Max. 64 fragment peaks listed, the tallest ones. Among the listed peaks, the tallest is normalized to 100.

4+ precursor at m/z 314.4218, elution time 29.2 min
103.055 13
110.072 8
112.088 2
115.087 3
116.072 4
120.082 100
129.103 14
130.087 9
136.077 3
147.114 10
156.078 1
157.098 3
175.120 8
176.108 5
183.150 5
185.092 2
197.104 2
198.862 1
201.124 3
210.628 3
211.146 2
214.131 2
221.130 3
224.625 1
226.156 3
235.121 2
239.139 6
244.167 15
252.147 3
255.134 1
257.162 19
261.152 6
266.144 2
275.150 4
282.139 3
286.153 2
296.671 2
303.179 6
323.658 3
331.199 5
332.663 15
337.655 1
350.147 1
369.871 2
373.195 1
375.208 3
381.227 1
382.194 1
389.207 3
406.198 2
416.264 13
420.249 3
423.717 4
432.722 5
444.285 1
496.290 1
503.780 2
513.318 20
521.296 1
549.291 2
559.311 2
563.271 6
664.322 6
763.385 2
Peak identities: 110.072 is imm(H); 112.088 is imm(R-NH3); 120.082 is imm(F); 129.103 is y1-H2O; 130.087 is y1-NH3; 147.114 is y1; 157.098 is y3-H2O++; 185.092 is int(SP); 201.124 is int(LS); 214.131 is y4-NH3++; 221.130 is a2; 226.156 is y2-H2O; 235.121 is int(PH); 244.167 is y2; 331.199 is y3; 350.147 is int(PHD); 369.871 is y10+++; 406.198 is b7++; 444.285 is y4; 503.780 is y9++; 559.311 is y5
First choice: FTGRPHDLSPK (almost certain)
Modifications: none
Elemental formula: C56H87N17O16
Explained intensity: 50%
Bond coverage: 7 of 10
Protein's organism: Candida albicans
Order not shown by the fragments: G3-H6

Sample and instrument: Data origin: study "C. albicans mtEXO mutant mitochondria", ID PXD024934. Sample species: Candida albicans. Sample details: material: isolated mitochondria; extract: FASP trypsin digest. For digestion, trypsin was used. Instrument: LTQ Orbitrap Elite, HCD.